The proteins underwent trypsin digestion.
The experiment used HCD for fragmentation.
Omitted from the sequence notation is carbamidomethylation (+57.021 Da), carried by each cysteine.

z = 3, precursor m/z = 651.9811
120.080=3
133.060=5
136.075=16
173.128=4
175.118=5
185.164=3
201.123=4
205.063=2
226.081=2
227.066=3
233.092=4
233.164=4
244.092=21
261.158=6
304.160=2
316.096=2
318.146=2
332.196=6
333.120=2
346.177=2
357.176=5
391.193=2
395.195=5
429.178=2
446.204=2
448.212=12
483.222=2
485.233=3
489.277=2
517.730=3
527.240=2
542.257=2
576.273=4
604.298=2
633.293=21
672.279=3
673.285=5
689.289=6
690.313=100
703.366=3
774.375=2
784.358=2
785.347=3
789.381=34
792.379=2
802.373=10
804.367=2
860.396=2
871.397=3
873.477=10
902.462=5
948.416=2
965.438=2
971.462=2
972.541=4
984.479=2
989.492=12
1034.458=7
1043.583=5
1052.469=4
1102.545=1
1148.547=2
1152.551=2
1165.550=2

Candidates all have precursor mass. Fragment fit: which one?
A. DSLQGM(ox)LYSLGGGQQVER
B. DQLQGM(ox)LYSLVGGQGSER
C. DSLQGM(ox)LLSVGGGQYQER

DQLQGM(ox)LYSLVGGQGSER, labeled B. Compare the matched b and y ions: 2 for A, 21 for B and 2 for C.

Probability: 99%
Assigned peaks: imm. Y = 136.08 | int(SL-CO) = 173.13 | y1 = 175.12 | int(SL) = 201.12 | int(GM(ox)) = 205.06 | b2-H2O = 226.08 | b2-NH3 = 227.07 | b2 = 244.09 | y2 = 304.16 | int(GM(ox)L) = 318.15 | int(QGM(ox)) = 333.12 | b3 = 357.18 | y3 = 391.19 | y8^2 = 395.20 | int(LQGM(ox)) = 446.20 | y4 = 448.21 | b4 = 485.23 | b5 = 542.26 | y5 = 576.27 | y6 = 633.29 | y7-NH3 = 673.29 | b6 = 689.29 | y7 = 690.31 | a7 = 774.38 | b7-H2O = 784.36 | b7-NH3 = 785.35 | y8 = 789.38 | b7 = 802.37 | y9 = 902.46 | b8-NH3 = 948.42 | b8 = 965.44 | y10 = 989.49 | b9-H2O = 1034.46 | b9 = 1052.47 | y11 = 1152.55 | b10 = 1165.55